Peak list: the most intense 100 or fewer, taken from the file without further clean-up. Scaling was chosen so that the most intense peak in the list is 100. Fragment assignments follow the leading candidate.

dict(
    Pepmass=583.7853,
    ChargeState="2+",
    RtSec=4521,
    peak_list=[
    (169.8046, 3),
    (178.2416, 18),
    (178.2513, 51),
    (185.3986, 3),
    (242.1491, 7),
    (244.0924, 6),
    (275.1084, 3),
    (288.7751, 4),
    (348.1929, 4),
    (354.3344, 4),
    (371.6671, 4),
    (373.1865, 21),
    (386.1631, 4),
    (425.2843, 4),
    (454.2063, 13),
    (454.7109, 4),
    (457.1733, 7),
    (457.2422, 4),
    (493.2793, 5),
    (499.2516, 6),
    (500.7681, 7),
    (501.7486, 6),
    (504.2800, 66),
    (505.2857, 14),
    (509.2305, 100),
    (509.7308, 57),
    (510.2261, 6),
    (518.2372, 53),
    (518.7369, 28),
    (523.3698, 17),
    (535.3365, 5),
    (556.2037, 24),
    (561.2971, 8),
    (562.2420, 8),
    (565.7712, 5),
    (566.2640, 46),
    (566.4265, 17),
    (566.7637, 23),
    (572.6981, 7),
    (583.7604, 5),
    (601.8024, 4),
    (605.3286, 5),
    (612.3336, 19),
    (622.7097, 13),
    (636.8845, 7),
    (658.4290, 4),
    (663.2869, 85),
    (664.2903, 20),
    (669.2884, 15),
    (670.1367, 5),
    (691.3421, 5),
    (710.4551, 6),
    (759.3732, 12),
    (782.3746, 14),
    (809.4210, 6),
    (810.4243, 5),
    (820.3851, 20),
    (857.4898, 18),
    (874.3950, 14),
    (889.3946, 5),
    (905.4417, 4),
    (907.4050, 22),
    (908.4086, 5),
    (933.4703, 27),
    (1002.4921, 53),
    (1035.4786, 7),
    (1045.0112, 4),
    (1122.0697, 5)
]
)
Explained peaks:
504.2800,y4
605.3286,y5
562.2420,b4
663.2869,b5
907.4050,b7
454.2063,b7^2
1035.4786,b8
518.2372,b8^2
242.1491,y2-18
371.6671,b6-18^2
889.3946,b7-18
509.2305,b8-18^2
373.1865,int PFQ
454.7109,b7^2+i
505.2857,y4+i
509.7308,b8-18^2+i
518.7369,b8^2+i
664.2903,b5+i
908.4086,b7+i
Candidate peptides: {"HYFNTPFQL": 0.99}
Modified residues: none; Molecular formula: C57H75N13O14; Error: +0.3 ppm; Matched intensity: 48%; Backbone bonds with an ion: 4 of 8; Protein match: Protein phosphatase PTC7 homolog (PPTC7, Q8NI37); Species: Homo sapiens; Neutral mass: 1165.556 Da
Probable second peptide in the scan: GEAQLLM(ox)NEF/2 at m/z 584.27, with b4 386.1631, b5 499.2516, y4 556.2037, b6 612.3336, y5 669.2884, b7 759.3732, y6 782.3746

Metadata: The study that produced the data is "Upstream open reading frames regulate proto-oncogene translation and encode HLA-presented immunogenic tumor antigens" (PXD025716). The sample derives from Homo sapiens. HLA class I immunoaffinity purification with pan-HLA antibody W6/32 from CD34-enriched progenitor cells; peptides separated on 25 cm PepMap nano-LC column, 90 min gradient, Orbitrap Fusion Lumos, data-dependent top-speed CID, m/z 400–650. Sample conditions: material: CD34-enriched hematopoietic progenitor cells from mobilized blood; clinical group: benign (no hematological malignancy); extract: HLA class I peptides (W6/32 immunoaffinity); method: nano-LC-MS/MS, Orbitrap Fusion Lumos, CID, positive. Undigested sample; no protease applied. Fragmentation technique: CID.